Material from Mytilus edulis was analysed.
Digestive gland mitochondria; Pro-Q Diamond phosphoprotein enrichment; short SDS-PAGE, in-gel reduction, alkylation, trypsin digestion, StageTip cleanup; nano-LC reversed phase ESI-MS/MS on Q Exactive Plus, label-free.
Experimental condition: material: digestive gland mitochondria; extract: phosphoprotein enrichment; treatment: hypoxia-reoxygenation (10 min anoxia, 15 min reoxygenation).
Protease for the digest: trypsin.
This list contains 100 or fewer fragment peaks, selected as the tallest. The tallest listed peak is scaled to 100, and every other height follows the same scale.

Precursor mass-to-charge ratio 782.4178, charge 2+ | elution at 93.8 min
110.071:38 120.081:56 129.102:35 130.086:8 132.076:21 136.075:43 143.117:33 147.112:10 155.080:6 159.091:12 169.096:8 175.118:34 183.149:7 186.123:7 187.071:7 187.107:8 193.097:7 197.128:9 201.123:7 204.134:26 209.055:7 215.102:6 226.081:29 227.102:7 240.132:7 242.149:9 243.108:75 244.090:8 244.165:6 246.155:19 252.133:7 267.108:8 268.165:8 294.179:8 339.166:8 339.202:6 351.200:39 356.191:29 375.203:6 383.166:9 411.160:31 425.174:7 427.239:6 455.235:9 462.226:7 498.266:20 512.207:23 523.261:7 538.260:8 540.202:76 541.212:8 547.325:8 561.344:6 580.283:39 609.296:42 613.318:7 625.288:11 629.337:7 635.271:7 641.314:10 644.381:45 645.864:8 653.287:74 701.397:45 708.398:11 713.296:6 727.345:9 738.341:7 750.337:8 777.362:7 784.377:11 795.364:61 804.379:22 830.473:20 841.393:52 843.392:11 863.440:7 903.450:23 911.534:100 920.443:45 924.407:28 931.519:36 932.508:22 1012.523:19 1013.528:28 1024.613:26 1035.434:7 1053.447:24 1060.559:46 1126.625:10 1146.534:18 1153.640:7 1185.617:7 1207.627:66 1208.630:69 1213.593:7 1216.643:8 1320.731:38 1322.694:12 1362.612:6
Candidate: DGTHELPIGPPVFGK
Match probability: 0.90
Competing matches: none close
Modified residues: none
Chemical formula: C72H110N18O21
Precursor error: +7.5 ppm
Matched intensity: 39%
Bonds covered: 11 of 14
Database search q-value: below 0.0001
Organism: Mytilus edulis
Residues whose order the peaks leave open: D1-T3, P11-V12
Peak assignments:
  147.112 y1
  204.134 y2
  351.200 y3
  547.325 y5
  644.381 y6
  701.397 y7
  911.534 y9
  1024.613 y10
  1153.640 y11
  645.864 y12(2+)
  411.160 b4
  540.202 b5
  653.287 b6
  750.337 b7
  920.443 b9
  129.102 y1-18
  130.086 y1-17
  186.123 y2-18
  187.107 y2-17
  635.271 b6-18
  383.166 a4
  512.207 a5
  625.288 a6
  252.133 GPP internal
  268.165 PIG internal
  294.179 PPV internal
  425.174 GTHE internal
  498.266 PPVFG internal
  110.071 imm H
  120.081 imm F
Probably mixed in: AFVHWYVGEGM[Oxidation]EEGEFSEAR (3+, m/z 782.68): y1 175.118, y2 246.155, y4 462.226, y5 609.296, b5 641.314, y6 738.341, y7 795.364, b6 804.379, b7 903.450, y8 924.407, y9 1053.447, b10 1146.534